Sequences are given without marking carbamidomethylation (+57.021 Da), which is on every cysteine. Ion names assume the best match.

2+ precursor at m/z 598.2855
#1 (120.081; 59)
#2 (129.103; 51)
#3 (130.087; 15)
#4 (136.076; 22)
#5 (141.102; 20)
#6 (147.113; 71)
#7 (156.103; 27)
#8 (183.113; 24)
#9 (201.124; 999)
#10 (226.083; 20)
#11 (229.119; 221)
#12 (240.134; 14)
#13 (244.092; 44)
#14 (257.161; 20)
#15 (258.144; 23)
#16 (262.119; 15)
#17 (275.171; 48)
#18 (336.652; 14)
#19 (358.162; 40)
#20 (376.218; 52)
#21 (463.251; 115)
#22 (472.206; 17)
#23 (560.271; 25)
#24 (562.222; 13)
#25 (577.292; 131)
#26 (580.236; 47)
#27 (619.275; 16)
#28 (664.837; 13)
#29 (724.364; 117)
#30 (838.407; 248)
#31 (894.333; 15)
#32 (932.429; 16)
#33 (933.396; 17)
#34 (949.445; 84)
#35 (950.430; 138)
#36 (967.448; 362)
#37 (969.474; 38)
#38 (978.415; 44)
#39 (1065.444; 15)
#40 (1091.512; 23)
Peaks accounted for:
147.113 → y1+ +K
275.171 → y2+ +Q
376.218 → y3+ +T
463.251 → y4+ +S
577.292 → y5+ +N
724.364 → y6+ +F
838.407 → y7+ +N
967.448 → y8+ +E
229.119 → b2+ +DI
358.162 → b3+ +E
472.206 → b4+ +N
619.275 → b5+ +F
129.103 → y1-H2O+
130.087 → y1-NH3+
257.161 → y2-H2O+
258.144 → y2-NH3+
560.271 → y5-NH3+
949.445 → y8-H2O+
950.430 → y8-NH3+
201.124 → a2+
226.083 → int. EN-H2O
244.092 → int. EN
262.119 → int. NF
120.081 → imm F
Assignment: DIENFNSTQK (99%)
Chemical formula: C50H78N14O20 | Monoisotopic mass: 1194.5517 Da | Error: +4.0 ppm | Explained intensity: 89% | Backbone bonds with an ion: 8 of 9 | Neutral mass: 1194.556 Da

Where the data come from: The sample was sourced from Homo sapiens. The proteins underwent trypsin digestion. Fragmentation was carried out by HCD.